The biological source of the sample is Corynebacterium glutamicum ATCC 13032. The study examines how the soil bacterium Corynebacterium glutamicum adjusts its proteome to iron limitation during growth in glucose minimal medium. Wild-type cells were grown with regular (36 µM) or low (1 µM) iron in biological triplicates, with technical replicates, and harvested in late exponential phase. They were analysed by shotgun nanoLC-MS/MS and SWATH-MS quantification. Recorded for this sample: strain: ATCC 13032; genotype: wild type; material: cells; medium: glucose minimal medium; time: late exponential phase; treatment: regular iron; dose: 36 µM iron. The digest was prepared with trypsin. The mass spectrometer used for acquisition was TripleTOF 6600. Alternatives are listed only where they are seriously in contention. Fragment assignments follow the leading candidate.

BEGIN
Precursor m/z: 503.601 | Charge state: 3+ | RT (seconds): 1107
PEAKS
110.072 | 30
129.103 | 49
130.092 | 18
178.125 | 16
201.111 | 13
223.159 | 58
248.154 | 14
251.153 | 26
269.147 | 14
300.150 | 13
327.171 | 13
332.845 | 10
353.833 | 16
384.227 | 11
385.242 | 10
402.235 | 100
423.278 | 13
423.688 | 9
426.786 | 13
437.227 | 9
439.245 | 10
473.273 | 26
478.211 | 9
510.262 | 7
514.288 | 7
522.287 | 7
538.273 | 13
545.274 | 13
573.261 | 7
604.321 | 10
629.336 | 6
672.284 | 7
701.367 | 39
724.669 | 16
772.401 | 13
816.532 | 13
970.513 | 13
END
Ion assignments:
110.072 Imm-H
129.103 y1-H2O
223.159 a2
251.153 b2
384.227 y4-H2O
402.235 y4
473.273 y5
510.262 b10-NH3(2+)
538.273 b5
545.274 b11-H2O(2+)
604.321 y6
701.367 y7
772.401 y8
Rank 1: HIADTAKAPMAPGTK
Reliability: high
PTMs: none; Molecular formula: C65H109N19O20S; Bonds covered: 7 of 14; Observed mass: 1507.781 Da